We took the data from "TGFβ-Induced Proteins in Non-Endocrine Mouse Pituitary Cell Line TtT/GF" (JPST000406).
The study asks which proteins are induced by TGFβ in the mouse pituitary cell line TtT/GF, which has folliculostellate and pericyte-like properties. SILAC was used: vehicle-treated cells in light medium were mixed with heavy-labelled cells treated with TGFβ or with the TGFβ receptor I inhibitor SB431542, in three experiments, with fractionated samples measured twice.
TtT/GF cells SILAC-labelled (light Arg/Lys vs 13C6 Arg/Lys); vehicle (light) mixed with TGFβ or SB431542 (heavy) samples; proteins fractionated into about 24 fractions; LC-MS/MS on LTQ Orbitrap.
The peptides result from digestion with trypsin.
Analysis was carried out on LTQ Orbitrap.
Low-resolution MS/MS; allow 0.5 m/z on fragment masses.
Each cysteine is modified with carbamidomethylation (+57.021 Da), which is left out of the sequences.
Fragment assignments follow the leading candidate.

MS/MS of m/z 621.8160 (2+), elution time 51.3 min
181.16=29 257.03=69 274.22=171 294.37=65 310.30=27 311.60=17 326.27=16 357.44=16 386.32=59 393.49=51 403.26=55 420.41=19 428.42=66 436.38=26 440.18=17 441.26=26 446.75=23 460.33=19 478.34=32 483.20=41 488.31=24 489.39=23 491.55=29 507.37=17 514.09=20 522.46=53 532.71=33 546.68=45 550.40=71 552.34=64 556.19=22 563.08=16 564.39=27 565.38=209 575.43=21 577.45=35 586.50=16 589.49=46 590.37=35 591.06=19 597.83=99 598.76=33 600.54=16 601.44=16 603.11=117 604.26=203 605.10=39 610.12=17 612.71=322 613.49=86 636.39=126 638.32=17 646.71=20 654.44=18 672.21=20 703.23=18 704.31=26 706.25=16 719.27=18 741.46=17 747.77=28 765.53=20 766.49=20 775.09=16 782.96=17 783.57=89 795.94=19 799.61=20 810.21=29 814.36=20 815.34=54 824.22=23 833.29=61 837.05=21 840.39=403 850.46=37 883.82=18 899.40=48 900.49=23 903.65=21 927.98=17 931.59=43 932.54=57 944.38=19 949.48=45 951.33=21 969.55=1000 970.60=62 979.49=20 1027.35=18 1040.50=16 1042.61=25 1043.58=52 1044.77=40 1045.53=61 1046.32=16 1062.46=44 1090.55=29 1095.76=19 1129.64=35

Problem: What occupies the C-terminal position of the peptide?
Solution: R (arginine).

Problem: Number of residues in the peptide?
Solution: 10 amino acid residues.

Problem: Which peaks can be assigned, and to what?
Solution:
y8 969.55
y7 840.39
precursor-H2O(2+) 612.71
y9(2+) 565.38
b2 274.22
y5 636.39
y6 783.57
y2 294.37
y8+i 970.60
b9-NH3 1045.53
b8-NH3 932.54
b3 403.26
y4 522.46
y3 393.49
b8 949.48
b7 850.46
y9 1129.64
y1 181.16
b6-NH3 704.31
y6-NH3 766.49

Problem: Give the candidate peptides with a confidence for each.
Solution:
#1 LCEGFNEVLR(+6.02) [0.99]

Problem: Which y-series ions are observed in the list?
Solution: y1, y2, y3, y4, y5, y6, y7, y8 and y9.

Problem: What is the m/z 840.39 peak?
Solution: m/z 840.39 represents y7, namely the last 7 residues (GFNEVLR), charge 1+.